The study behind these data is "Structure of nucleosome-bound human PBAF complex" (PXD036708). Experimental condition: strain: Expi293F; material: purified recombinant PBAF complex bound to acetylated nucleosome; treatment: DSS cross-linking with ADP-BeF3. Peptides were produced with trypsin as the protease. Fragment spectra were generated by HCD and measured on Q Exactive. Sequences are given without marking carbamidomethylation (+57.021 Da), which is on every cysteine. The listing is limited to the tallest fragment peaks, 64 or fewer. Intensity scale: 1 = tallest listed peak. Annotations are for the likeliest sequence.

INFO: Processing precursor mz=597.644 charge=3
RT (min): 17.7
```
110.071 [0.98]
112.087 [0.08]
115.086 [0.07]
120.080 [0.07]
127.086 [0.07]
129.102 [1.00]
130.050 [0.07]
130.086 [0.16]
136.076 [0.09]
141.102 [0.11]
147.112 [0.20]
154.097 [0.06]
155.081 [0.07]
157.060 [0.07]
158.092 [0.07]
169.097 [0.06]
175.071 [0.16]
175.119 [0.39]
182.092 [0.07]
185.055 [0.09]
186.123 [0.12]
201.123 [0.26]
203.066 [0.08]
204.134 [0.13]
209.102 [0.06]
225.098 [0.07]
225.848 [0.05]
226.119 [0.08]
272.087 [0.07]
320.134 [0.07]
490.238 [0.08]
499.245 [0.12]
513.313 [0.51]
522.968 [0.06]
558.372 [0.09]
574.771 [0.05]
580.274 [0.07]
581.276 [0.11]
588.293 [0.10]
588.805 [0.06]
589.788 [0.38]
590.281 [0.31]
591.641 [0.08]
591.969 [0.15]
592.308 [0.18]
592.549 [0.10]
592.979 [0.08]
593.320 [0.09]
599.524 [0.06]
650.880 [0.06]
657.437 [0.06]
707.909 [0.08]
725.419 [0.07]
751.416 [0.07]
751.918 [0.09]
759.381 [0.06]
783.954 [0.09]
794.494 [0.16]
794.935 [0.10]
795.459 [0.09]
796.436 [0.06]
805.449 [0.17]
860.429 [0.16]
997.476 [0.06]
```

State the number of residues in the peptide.
It contains 17 residues.

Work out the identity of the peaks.
| m/z | ion |
|---|---|
| 175.119 | y1 +R |
| 558.372 | y5 |
| 657.437 | y6 +V |
| 794.494 | y7 +H |
| 650.880 | y12²⁺ |
| 707.909 | y13²⁺ +N |
| 751.416 | y14²⁺ +S |
| 794.935 | y15²⁺ +S |
| 203.066 | b2 +DS |
| 158.092 | y1-NH3 |
| 185.055 | b2-H2O |
| 272.087 | b3-H2O |
| 175.071 | a2 |
| 591.641 | parent-H2O³⁺ |
| 591.969 | parent-NH3³⁺ |
| 110.071 | Imm-H |
| 112.087 | Imm-R-NH3 |
| 592.308 | parent-NH3³⁺+i |
| 751.918 | y14²⁺+i |

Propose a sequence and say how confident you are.
DSSSNGQAHIHVVGVKR
Match confidence: 0.99

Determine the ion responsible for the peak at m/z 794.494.
The ion y7 gives the peak at m/z 794.494; it corresponds to the last 7 residues (HVVGVKR), charge 1+.

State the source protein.
AT-rich interactive domain-containing protein 2 (ARID2, Q68CP9), residues 585 to 601.

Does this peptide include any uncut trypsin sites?
No cut occurred after K16, so the count is 1.